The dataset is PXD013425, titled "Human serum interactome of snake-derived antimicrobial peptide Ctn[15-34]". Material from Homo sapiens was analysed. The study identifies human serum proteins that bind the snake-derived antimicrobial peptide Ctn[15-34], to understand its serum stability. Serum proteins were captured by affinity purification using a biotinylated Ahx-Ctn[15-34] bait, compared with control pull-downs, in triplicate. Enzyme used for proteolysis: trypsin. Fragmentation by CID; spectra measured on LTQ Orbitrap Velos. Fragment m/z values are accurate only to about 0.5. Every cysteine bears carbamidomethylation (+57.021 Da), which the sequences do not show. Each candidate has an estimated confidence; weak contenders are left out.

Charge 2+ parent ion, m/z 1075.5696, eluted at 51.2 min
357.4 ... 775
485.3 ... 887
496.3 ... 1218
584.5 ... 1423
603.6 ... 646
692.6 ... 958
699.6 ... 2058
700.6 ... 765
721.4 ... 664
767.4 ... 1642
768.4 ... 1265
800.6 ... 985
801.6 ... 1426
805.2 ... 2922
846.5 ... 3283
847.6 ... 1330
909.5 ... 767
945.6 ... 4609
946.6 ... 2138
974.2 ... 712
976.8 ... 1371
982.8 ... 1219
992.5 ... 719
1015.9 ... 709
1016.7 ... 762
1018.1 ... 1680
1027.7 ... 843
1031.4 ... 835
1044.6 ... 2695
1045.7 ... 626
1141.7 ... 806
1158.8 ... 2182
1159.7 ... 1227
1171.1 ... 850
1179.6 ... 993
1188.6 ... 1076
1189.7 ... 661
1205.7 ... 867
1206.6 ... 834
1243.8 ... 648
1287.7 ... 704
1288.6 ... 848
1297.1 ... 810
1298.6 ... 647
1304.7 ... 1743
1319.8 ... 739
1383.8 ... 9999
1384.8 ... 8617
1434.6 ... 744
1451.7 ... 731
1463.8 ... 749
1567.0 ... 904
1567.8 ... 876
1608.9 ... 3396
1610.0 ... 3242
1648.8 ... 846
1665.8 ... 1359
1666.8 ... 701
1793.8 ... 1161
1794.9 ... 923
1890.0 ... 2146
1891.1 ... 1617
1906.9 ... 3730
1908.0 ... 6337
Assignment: VVNNS[Formyl]PQPQNVVFDVQIPK [medium, 75%] / [Formyl]-VVNNSPQPQNVVFDVQIPK [very low, 10%]
Localization is not certain.
From protein: Inter-alpha-trypsin inhibitor heavy chain H2 (ITIH2, P19823)
Position in protein: 94-112
Species: Homo sapiens
Observed mass: 2149.125 Da
Labelled peaks (first sequence): 357.4 (y3), 485.3 (y4), 584.5 (y5), 692.6 (y12²⁺), 699.6 (y6), 700.6 (y6 isotope), 767.4 (b7), 805.2 (y14²⁺), 846.5 (y7), 847.6 (y7 isotope), 945.6 (y8), 946.6 (y8 isotope), 976.8 (y17²⁺), 992.5 (b9), 1027.7 (y9-NH3), 1044.6 (y9), 1045.7 (y9 isotope), 1141.7 (y10-NH3), 1158.8 (y10), 1159.7 (y10 isotope), 1188.6 (b11-NH3), 1189.7 (b11-NH3 isotope), 1205.7 (b11), 1287.7 (b12-NH3), 1304.7 (b12), 1383.8 (y12), 1384.8 (y12 isotope), 1434.6 (b13-NH3), 1451.7 (b13), 1608.9 (y14), 1610.0 (y14 isotope), 1648.8 (b15-NH3), 1665.8 (b15), 1666.8 (b15 isotope), 1793.8 (b16), 1794.9 (b16 isotope), 1890.0 (b17-NH3), 1891.1 (b17-NH3 isotope), 1906.9 (b17)